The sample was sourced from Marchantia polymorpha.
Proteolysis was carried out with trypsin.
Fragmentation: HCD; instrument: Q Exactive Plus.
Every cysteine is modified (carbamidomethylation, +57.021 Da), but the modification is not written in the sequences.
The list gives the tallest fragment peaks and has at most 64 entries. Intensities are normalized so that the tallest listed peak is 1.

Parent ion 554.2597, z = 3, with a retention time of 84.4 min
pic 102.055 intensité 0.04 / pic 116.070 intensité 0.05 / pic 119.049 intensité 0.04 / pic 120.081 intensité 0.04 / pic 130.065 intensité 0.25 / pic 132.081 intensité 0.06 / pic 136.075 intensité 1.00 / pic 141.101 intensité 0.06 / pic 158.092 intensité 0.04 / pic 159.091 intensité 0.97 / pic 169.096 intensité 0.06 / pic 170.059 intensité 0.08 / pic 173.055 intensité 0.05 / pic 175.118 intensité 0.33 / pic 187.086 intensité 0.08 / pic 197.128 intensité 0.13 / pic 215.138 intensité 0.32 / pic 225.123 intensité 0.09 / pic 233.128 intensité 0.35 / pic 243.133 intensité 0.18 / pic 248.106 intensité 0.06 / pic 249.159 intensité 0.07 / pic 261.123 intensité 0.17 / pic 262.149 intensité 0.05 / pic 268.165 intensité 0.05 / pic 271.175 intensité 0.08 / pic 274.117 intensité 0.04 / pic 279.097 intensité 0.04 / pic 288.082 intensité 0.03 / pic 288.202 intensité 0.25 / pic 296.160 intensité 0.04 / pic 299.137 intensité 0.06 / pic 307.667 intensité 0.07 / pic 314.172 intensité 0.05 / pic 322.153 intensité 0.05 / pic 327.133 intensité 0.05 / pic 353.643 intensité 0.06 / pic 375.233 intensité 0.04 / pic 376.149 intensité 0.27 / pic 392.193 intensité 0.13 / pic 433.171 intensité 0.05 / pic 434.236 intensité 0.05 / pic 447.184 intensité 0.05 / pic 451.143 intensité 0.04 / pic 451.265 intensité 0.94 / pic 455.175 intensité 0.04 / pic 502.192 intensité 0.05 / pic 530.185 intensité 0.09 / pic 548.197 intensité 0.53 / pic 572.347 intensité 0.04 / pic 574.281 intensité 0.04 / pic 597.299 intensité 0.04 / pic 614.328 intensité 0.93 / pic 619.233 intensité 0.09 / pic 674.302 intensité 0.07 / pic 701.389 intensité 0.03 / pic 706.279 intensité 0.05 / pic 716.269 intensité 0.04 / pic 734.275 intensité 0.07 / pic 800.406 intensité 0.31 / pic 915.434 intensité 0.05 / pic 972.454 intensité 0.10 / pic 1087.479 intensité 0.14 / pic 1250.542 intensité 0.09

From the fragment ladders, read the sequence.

The uncharged mass of the precursor at m/z 554.2597 (3+) is 1659.757 Da.

Starting from water plus a proton (19.018), the y series reads from the C-terminus:
y1 175.118: +156.100 = R
y2 288.202: +113.084 = L/I
y3 451.265: +163.063 = Y
y4 614.328: +163.063 = Y
y5 800.406: +186.078 = W
y6 915.434: +115.028 = D
y7 972.454: +57.020 = G
y8 1087.479: +115.025 = D
y9 1250.542: +163.063 = Y
Gap between the last y ion and the whole peptide (MH+): 410.22 = residues not identified by this step

b series | from N-terminus | start H+ (1.007):
b2 243.133: +242.126 = maybe E + L/I, or K + N; order not shown
b3 314.172: +71.039 = A
b5 574.281: +260.109 = maybe L/I + M(+15.99), or P + Y; order not shown

Across the two ladders, b 314.172 to the complement of y 1250.542: 97.06 = P

What the steps support is {242.126}APYDGDWYYLR; they leave the rest open. L stands for leucine or isoleucine, which have the same mass.

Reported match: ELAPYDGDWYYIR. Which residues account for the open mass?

The gap of 242.126 is EL, calculated 242.127.
Total: 1659.757 Da calculated, 1659.757 Da from the precursor.

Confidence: 0.99
Fragment ions: 175.118 (y1), 288.202 (y2), 451.265 (y3), 614.328 (y4), 307.667 (y4^2+), 800.406 (y5), 915.434 (y6), 972.454 (y7), 1087.479 (y8), 1250.542 (y9), 674.302 (y10^2+), 243.133 (b2), 314.172 (b3), 574.281 (b5), 158.092 (y1-NH3), 271.175 (y2-NH3), 434.236 (y3-NH3), 597.299 (y4-NH3), 392.193 (y5-NH3^2+), 225.123 (b2-H2O), 296.160 (b3-H2O), 102.055 (a1), 215.138 (a2), 141.101 (int AP-CO), 169.096 (int AP), 173.055 (int DG), 233.128 (int PY-CO), 261.123 (int PY), 279.097 (int YD), 288.082 (int DGD), 299.137 (int YY-CO), 327.133 (int YY), 376.149 (int PYD), 433.171 (int PYDG), 447.184 (int APYD), 451.143 (int YDGD), 548.197 (int PYDGD), 734.275 (int PYDGDW), 136.075 (immonium Y), 159.091 (immonium W)